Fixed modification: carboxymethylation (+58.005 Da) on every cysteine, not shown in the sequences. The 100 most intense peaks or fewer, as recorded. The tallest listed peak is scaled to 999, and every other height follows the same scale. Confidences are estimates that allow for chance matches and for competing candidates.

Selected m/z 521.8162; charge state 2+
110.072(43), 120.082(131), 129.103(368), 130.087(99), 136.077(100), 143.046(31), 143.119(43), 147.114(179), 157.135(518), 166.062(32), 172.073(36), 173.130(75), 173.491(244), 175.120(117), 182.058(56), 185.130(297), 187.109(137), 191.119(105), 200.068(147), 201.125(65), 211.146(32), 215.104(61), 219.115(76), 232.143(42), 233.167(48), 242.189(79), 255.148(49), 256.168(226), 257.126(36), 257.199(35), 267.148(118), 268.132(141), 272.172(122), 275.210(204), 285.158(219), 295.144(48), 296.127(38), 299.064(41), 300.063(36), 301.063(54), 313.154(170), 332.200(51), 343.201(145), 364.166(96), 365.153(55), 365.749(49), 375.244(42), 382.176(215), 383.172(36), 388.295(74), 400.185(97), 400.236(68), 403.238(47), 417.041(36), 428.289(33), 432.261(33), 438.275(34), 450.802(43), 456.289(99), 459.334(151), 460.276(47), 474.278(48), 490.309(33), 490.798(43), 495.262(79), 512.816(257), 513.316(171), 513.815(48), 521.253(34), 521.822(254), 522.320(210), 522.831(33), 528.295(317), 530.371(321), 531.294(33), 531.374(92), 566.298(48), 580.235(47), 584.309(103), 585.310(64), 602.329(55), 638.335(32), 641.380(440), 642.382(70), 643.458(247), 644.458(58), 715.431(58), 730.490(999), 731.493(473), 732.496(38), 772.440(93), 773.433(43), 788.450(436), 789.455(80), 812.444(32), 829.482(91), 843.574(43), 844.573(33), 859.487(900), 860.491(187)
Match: [Formyl]-NGLSLAALKK (likely, 80%)
Precursor neutral mass: 1041.618 Da
Fragment matches: y1 +K 147.114; y2 +K 275.210; y3 +L 388.295; y4 +A 459.334; y5 +A 530.371; y6 +L 643.458; y7 +S 730.490; y7 2+ 365.749; y8 +L 843.574; y9 2+ +G 450.802; b1 +[Formyl]-N 143.046; b2 +G 200.068; b3 +L 313.154; b4 +S 400.185; b6 +LA 584.309; y1-H2O 129.103; y1-NH3 130.087; y2-H2O 257.199; b2-H2O 182.058; b3-H2O 295.144; b3-NH3 296.127; b4-H2O 382.176; b5-H2O 495.262; b6-H2O 566.298; a2 172.073; a3 285.158; p-H2O 2+ 512.816; p 2+ 521.822; int(LAA) 256.168; int(SLAA) 343.201; p-H2O 2+ M+1 513.316; p-H2O 2+ M+2 513.815; p 2+ M+1 522.320; y5 M+1 531.374; b6 M+1 585.310; y6 M+1 644.458; y7 M+1 731.493; y7 M+2 732.496; y8 M+1 844.573

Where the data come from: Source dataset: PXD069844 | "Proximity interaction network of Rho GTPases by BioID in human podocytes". Sampled organism(s): Homo sapiens. Sample details: material: immortalized podocytes, streptavidin pulldown; treatment: BioID bait Cdc42; genotype: wild type. The digestion used trypsin. The mass spectrometer was Orbitrap Fusion.